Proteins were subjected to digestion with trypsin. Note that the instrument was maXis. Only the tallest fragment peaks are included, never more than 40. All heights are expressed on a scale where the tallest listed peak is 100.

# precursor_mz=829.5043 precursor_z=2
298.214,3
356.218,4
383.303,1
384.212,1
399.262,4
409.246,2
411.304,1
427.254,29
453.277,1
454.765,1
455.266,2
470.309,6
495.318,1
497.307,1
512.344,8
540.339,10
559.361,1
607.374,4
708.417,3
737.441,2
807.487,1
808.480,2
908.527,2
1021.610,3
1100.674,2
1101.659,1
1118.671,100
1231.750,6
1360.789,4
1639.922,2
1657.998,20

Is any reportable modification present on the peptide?
None.

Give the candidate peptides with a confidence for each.
ALLEIPLTVTHPVVR, probability 99%

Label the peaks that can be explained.
| m/z | ion |
|---|---|
| 298.214 | b3 |
| 356.218 | internal LLE |
| 399.262 | a4 |
| 409.246 | b4-H2O |
| 427.254 | b4 |
| 453.277 | y4-NH3 |
| 454.765 | y8^2+ |
| 470.309 | y4 |
| 512.344 | a5 |
| 540.339 | b5 |
| 607.374 | y5 |
| 708.417 | y6 |
| 737.441 | y13^2+ |
| 807.487 | y7 |
| 908.527 | y8 |
| 1021.610 | y9 |
| 1100.674 | y10-H2O |
| 1101.659 | y10-NH3 |
| 1118.671 | y10 |
| 1231.750 | y11 |
| 1360.789 | y12 |
| 1657.998 | precursor |

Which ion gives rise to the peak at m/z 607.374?
The ion y5 accounts for m/z 607.374: the last 5 residues (HPVVR), charge 1+.

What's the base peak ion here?
The signal at m/z 1118.671 is annotated y10: the last 10 residues (PLTVTHPVVR), charge 1+.